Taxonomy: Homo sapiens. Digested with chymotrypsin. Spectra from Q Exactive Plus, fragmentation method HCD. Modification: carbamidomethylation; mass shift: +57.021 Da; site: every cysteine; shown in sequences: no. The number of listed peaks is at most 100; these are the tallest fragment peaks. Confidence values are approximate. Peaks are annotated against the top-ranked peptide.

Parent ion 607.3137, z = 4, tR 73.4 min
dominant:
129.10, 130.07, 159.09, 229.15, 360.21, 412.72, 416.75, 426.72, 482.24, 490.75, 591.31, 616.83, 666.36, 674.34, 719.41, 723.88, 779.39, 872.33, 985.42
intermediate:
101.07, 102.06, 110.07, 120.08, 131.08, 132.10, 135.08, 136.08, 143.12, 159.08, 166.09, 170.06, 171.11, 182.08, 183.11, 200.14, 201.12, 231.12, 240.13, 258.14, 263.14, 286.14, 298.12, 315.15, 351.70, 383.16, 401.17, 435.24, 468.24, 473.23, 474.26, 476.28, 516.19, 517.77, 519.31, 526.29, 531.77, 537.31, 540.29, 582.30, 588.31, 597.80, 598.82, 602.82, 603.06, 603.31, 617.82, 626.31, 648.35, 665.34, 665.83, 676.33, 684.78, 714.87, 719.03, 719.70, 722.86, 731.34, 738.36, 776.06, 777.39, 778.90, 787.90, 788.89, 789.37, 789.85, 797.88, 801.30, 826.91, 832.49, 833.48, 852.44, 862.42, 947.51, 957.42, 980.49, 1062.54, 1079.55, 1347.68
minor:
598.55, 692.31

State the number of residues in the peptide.
21 residues in total.

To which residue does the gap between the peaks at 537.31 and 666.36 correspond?
Between the peaks lies a gap of 129.05, matching glutamate (E), for which the residue mass is 129.04.

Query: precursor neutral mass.
Neutral mass = 4 × (m/z − 1.00728) = 2425.226 Da.

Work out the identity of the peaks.
Imm-Q	101.07
Imm-E	102.06
Imm-H	110.07
a2	131.08
y1	132.10
int(GI-CO)	143.12
b2	159.08
Imm-W	159.09
int(GI)	171.11
int(N(deam)GL)	286.14
int(WQ)	315.15
y6-NH3++	351.70
y6++	360.21
int(N(deam)GLD)	401.17
y7++	416.75
b7++	426.72
y8++	474.26
y4	476.28
b8-NH3++	482.24
b8++	490.75
b5-H2O	519.31
y9++	531.77
b5	537.31
b9++	540.29
y10++	588.31
y5	591.31
b10++	597.80
parent-H2O++++	602.82
parent-NH3++++	603.06
parent-NH3++++ 13C	603.31
y11++	616.83
b11++	626.31
b6-H2O	648.35
y12-H2O++	665.34
y12-NH3++	665.83
b6	666.36
y12++	674.34
y17+++	676.33
y13-H2O++	714.87
y18+++	719.03
y6	719.41
y13++	723.88
y14-H2O++	778.90
y14-NH3++	779.39
y14++	787.90
b14-NH3++	789.37
b14++	797.88
y7	832.49
b7	852.44
y8	947.51
b8	980.49
y9	1062.54
y12	1347.68

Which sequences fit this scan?
  TGIKHEWQVN(deam)GLDDIKDRSTL | confident, 99%

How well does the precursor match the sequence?
The calculated m/z comes out at 607.3132, for an error of +0.8 ppm.

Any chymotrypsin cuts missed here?
The peptide has 2, after W7 and L12.

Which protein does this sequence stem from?
Cofilin-2 (CFL2, Q9Y281), residues 129 to 149.

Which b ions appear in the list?
b2, b5, b6, b7, b8, b9, b10, b11 and b14.